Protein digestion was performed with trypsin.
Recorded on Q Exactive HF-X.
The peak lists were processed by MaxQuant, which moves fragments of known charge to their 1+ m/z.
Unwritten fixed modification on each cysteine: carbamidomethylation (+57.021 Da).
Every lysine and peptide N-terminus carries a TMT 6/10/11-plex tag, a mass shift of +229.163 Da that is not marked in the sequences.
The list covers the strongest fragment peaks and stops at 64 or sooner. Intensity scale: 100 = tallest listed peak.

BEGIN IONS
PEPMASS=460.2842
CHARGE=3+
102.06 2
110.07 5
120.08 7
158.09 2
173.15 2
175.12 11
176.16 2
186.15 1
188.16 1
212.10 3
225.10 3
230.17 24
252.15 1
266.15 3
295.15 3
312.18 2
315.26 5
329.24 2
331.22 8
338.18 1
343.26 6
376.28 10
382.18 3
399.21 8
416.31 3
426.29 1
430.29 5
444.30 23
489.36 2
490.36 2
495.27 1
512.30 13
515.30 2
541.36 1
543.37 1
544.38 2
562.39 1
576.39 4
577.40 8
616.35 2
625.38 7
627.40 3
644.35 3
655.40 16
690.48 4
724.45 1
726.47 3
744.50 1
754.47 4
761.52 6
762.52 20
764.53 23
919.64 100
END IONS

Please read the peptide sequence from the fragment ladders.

The precursor's neutral mass is 1377.831 Da, given m/z 460.2842 and charge 3+.

y series from the C-terminal end, starting value H2O + H+ (19.018):
y1 175.12: +156.10 = R
y2 312.18: +137.06 = H
y3 399.21: +87.03 = S
y4 512.30: +113.09 = L/I
y5 625.38: +113.08 = L/I
y6 724.45: +99.07 = V
From the final y ion to the full peptide (MH+): 654.39 = a stretch of undetermined residues

For the b series, read from the N-terminus and start from a proton (1.007):
b1 331.22: +330.21 = T with the terminal +229.16
b2 444.30: +113.08 = L/I
b3 541.36: +97.06 = P
b4 655.40: +114.04 = N
b5 754.47: +99.07 = V

The peptide that matches is TIPNVIISHR, with a calculated mass of 1377.830 Da. Caveat: nothing in these steps tells L from I.

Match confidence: confident, 99%
Marked peaks: 230.17 = whole tag, 444.30 = b2+, 655.40 = b4+, 512.30 = y4+, 175.12 = y1+, 331.22 = b1+, 399.21 = y3+, 625.38 = y5+, 110.07 = imm. H, 754.47 = b5+, 416.31 = a2+, 726.47 = a5+, 627.40 = a4+, 382.18 = y3-NH3+, 295.15 = y2-NH3+, 158.09 = y1-NH3+, 312.18 = y2+, 495.27 = y4-NH3+, 426.29 = b2-H2O+, 541.36 = b3+, 724.45 = y6+